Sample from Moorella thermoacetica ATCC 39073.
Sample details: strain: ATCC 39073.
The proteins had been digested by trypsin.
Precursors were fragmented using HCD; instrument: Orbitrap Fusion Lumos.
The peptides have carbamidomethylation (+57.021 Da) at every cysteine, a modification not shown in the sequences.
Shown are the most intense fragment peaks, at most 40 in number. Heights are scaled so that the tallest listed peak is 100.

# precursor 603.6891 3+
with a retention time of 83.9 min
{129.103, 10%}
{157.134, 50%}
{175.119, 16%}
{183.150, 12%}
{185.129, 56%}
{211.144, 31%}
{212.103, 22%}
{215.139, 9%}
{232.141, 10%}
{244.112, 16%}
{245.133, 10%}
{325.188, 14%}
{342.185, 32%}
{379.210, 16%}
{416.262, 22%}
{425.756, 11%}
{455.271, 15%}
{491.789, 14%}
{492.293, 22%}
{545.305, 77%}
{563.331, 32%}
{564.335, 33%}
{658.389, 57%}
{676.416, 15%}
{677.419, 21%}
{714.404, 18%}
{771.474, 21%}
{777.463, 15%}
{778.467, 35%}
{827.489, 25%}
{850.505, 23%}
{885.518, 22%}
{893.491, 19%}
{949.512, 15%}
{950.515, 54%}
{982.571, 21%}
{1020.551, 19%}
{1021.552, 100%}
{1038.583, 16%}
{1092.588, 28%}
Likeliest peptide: IKETLELPNLIEIQR (confidence 0.99)
Modifications: none; Formula: C81H141N21O25; Share of listed intensity explained: 40%; Bond coverage: 8 of 14; Stretches of unproven order: I1-E6, I13-Q14
Annotation: 175.119 -> y1, 416.262 -> y3, 545.305 -> y4, 658.389 -> y5, 771.474 -> y6, 885.518 -> y7, 982.571 -> y8, 491.789 -> y8++, 714.404 -> b6, 827.489 -> b7, 1038.583 -> b9, 1021.552 -> b9-NH3, 325.188 -> internal LPN